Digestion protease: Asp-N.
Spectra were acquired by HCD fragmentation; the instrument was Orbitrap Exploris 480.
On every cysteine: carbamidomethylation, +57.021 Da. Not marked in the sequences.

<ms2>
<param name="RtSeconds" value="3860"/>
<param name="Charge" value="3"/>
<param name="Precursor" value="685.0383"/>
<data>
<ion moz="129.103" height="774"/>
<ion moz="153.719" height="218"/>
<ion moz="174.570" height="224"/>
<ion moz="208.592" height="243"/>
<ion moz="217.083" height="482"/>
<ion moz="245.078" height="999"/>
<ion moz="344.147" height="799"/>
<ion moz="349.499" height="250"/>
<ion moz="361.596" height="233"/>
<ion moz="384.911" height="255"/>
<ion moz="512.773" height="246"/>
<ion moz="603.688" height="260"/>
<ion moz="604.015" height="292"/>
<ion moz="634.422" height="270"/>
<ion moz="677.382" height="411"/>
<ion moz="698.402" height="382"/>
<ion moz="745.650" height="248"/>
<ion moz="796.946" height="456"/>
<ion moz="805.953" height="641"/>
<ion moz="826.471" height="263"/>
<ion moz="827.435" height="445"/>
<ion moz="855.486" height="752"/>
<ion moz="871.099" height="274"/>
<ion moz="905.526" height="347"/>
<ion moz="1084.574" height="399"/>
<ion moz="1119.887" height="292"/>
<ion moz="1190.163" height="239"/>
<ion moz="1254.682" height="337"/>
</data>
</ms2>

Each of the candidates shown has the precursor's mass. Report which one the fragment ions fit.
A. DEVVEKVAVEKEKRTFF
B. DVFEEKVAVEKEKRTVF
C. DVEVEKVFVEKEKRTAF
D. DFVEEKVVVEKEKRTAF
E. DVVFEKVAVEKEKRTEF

DEVVEKVAVEKEKRTFF, listed as A.

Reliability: 0.99
Annotated peaks: 698.402 -> y5; 827.435 -> y6; 1084.574 -> y8; 1254.682 -> y10; 677.382 -> y11^2; 805.953 -> y13^2; 855.486 -> y14^2; 245.078 -> b2; 344.147 -> b3; 796.946 -> y13-H2O^2; 217.083 -> a2